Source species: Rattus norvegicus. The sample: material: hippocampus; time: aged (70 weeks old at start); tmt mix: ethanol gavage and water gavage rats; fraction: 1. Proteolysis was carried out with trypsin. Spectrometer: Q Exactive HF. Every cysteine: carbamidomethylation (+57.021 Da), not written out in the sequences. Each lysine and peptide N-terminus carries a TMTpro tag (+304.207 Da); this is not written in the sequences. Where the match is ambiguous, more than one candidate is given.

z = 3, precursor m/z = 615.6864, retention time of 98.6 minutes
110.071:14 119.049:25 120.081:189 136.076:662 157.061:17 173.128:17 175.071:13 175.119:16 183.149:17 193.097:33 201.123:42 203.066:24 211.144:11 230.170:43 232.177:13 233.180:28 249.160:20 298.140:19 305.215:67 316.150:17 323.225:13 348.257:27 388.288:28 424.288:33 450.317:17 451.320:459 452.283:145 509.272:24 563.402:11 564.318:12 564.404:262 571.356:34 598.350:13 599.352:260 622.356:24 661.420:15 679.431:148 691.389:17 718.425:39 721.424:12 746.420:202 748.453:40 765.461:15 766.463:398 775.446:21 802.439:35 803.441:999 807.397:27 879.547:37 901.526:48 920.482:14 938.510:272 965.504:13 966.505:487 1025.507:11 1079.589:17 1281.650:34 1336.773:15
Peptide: FFFGYISDLK, near certain
PTMs: only the fixed ones; Calculated mass: 1844.0370 Da; Intensity explained: 89%; Bond coverage: 9 of 9; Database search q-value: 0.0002; Protein match: Leukocyte elastase inhibitor A (Serpinb1a, Q4G075); Protein positions: 204-213; Protein's organism: Rattus norvegicus; Residues whose order the peaks leave open: none
Labelled peaks:
ion	m/z
F immonium	120.081
Y immonium	136.076
int(IS-CO)	173.128
int(SD-CO)	175.071
int(IS)	201.123
int(SD)	203.066
int(ISD-H2O)	298.140
tag ion	305.215
int(ISD)	316.150
a1+	424.288
y1+	451.320
b1+	452.283
y2+	564.404
a2+	571.356
b2+	599.352
y3-H2O+	661.420
y3+	679.431
a3+	718.425
b3+	746.420
y4-H2O+	748.453
y4+	766.463
a4+	775.446
b4+	803.441
y5+	879.547
a5+	938.510
b5+	966.505
b6+	1079.589
b8+	1281.650